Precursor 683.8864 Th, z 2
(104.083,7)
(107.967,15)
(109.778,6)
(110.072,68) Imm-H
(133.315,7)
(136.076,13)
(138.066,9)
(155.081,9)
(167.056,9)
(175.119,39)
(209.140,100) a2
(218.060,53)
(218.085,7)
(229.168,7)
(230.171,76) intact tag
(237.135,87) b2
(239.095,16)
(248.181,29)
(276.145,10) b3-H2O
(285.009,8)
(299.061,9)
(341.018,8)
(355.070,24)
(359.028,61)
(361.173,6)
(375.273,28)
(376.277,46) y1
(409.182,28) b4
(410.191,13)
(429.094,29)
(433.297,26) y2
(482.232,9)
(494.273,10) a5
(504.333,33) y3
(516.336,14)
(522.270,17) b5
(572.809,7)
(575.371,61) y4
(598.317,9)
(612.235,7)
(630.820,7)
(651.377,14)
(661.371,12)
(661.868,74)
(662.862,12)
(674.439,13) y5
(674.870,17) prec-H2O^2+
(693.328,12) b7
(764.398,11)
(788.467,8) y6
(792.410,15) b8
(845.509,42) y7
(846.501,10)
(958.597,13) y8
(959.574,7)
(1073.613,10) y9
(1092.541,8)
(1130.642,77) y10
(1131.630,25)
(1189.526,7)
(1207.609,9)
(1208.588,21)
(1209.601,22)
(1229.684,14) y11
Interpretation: HVGDLGNVAAGK(tmt)
How sure: 0.99
Mods: a TMT 6/10/11-plex tag on K12; Elemental formula: C56[13C]4H100N17[15N]O18; Mass error: +1.1 ppm; Backbone bonds with an ion: 11 of 11; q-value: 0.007; Neutral mass: 1365.758 Da; Order not shown by the fragments: none

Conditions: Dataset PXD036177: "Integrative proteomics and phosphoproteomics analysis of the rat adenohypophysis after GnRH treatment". The sample was prepared from Rattus norvegicus. Proteins were cut into peptides with trypsin. The instrument was Q Exactive HF, and the fragmentation method was HCD.